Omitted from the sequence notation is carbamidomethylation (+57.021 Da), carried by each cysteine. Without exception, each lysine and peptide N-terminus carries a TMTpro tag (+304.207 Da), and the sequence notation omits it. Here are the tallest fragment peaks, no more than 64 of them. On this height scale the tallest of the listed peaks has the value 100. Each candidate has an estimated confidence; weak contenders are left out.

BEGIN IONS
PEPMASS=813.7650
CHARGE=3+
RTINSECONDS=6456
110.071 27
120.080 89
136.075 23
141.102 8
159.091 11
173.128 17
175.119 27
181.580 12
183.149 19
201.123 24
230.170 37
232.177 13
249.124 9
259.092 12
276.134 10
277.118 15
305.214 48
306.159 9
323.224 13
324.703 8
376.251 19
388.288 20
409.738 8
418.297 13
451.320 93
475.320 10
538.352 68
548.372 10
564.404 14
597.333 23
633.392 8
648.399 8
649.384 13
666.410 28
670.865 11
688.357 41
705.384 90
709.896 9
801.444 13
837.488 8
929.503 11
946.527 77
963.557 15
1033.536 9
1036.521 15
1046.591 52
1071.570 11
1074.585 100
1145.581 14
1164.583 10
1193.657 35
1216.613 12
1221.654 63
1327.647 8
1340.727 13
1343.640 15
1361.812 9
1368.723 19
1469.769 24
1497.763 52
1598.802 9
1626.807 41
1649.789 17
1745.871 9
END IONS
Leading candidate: REDIQQFFEEFQSK (99%)
Mods: only the fixed ones; Calculated monoisotopic mass: 2438.2727 Da; Intensity explained: 67%; Bond coverage: 11 of 13; Source protein: Putative E3 ubiquitin-protein ligase UBR7 (Ubr7, Q8BU04); Organism: Mus musculus; Neutral mass: 2438.273 Da; Residues the ladder does not order: R1-D3
What each peak is: 1074.585 is b6, 451.320 is y1, 705.384 is b3, 120.080 is F immonium, 946.527 is b5, 538.352 is y2, 1221.654 is b7, 1497.763 is b9, 1046.591 is a6, 305.214 is whole tag, 1626.807 is b10, 688.357 is b3-NH3, 1193.657 is a7, 666.410 is y3, 1469.769 is a9, 1368.723 is b8, 277.118 is int(FE), 649.384 is y3-NH3, 1340.727 is a8, 801.444 is b4-NH3, 259.092 is int(EE), 1071.570 is y6, 929.503 is b5-NH3, 276.134 is int(QF), 249.124 is int(FE-CO), 1598.802 is a10, 409.738 is b4^2, 648.399 is y3-H2O, 324.703 is y3-H2O^2

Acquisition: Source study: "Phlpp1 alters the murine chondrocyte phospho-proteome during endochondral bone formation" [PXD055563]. The sample was prepared from Mus musculus. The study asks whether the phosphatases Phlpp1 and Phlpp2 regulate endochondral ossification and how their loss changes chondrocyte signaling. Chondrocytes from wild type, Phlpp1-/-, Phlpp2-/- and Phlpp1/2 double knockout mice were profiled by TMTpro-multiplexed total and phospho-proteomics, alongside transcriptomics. Conditions of this sample: material: chondrocytes; extract: total protein (unenriched); fraction: 05. Peptides were produced with trypsin as the protease. For these measurements the instrument was Orbitrap Fusion Lumos.